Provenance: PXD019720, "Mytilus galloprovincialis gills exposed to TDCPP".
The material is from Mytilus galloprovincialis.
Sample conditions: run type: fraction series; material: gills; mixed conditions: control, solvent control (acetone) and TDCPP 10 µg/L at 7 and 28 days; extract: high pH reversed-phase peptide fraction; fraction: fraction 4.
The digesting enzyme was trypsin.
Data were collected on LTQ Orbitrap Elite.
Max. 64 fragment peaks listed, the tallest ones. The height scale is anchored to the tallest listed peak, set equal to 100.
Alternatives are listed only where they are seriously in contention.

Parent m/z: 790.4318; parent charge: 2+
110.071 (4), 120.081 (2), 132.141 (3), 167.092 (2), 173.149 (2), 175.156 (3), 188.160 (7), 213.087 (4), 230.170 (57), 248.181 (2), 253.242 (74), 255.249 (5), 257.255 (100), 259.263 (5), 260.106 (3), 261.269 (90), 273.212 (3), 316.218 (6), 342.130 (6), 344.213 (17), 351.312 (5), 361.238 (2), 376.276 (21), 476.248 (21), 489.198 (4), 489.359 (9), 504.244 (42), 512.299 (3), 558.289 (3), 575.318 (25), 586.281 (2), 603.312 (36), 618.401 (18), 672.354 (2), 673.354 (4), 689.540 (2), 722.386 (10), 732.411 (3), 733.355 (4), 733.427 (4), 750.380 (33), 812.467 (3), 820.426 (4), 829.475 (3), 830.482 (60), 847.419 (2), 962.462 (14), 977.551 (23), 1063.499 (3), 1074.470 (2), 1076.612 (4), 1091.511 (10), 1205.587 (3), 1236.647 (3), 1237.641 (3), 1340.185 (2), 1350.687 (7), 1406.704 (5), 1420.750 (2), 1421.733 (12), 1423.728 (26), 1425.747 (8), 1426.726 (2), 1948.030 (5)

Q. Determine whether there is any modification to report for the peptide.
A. Yes, specifically a TMT 6/10/11-plex tag on the N-terminus, carbamidomethylation on C2 and a TMT 6/10/11-plex tag on K9.

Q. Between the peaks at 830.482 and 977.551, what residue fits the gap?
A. Between the peaks lies a gap of 147.069, matching phenylalanine (F), for which the residue mass is 147.068.

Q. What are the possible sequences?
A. [TMT6plex]-NC[Carbamidomethyl]VFPDELK[TMT6plex] (near certain, 99%)

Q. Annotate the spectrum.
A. y1 +K[TMT6plex] (376.28); y2 +L (489.36); y3 +E (618.40); y4 +D (733.43); y5 +P (830.48); y6 +F (977.55); y7 +V (1076.61); y8 +C[Carbamidomethyl] (1236.65); b1 +[TMT6plex]-N (344.21); b2 +C[Carbamidomethyl] (504.24); b3 +V (603.31); b4 +F (750.38); b6 +PD (962.46); b7 +E (1091.51); y5-H2O (812.47); b3-NH3 (586.28); b4-NH3 (733.36); b7-NH3 (1074.47); a1 (316.22); a2 (476.25); a3 (575.32); a4 (722.39); PD internal (213.09); C[Carbamidomethyl]V internal (260.11); PDE internal (342.13); FPDE internal (489.20); immonium F (120.08); intact tag (230.17); y8 iso1 (1237.64)

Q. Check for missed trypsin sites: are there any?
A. No site was missed.

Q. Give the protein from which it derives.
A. Alpha-galactosidase (MGAL_10B030164, A0A8B6FIB0), residues 23 to 31.

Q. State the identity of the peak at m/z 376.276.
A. The ion observed at m/z 376.276 is y1. It represents the last residue (K), charge 1+.

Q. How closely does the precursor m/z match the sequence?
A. Error +0.6 ppm vs. calculated m/z 790.4314.